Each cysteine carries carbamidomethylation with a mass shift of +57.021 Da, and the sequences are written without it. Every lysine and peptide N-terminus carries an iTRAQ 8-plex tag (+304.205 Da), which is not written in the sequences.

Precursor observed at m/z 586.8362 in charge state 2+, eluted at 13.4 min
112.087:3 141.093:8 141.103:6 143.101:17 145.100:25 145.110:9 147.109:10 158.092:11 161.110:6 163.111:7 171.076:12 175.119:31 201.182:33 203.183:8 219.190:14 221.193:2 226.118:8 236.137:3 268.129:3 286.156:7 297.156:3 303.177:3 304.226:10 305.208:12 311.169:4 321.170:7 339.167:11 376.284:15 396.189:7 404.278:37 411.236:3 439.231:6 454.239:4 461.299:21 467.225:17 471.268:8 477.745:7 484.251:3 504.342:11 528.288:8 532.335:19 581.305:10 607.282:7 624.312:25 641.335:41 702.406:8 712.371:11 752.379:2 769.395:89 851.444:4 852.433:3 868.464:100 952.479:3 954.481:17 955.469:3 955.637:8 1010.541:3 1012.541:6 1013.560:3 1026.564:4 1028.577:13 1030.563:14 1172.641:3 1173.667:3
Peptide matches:
#1 VGAP[+15.9949]GPAGAR	0.90
PTMs: oxidation on P4
Calculated mass: 1171.6616 Da
Cleavages seen: 7 of 9
Source protein: Collagen alpha-2(I) chain (COL1A2, P08123)
Residues: 225-234
Observed mass: 1171.658 Da
Order taken from the database: P6-A7, G8-A9
Assignments:
Imm-R-NH3: 112.087
y1-NH3: 158.092
int P[+15.9949]G: 171.076
y1: 175.119
int GPA: 226.118
y5++: 236.137
int P[+15.9949]GP: 268.129
y3-NH3: 286.156
int PAGA: 297.156
y3: 303.177
y7++: 321.170
int AP[+15.9949]GP: 339.167
a1: 376.284
int P[+15.9949]GPAG: 396.189
b1: 404.278
y5-NH3: 454.239
b2: 461.299
int P[+15.9949]GPAGA: 467.225
y5: 471.268
a3: 504.342
y6: 528.288
b3: 532.335
y7-NH3: 624.312
y7: 641.335
b5: 702.406
y8: 712.371
y9: 769.395

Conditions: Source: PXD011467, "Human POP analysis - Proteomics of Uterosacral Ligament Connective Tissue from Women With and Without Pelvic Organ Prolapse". Sample species: Homo sapiens. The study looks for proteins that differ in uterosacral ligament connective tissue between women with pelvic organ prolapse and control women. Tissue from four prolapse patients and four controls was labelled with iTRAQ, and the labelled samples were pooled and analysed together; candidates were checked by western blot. Recorded for this sample: material: uterosacral ligament connective tissue. Protein digestion was performed with trypsin. The experiment used Q Exactive as its mass spectrometer.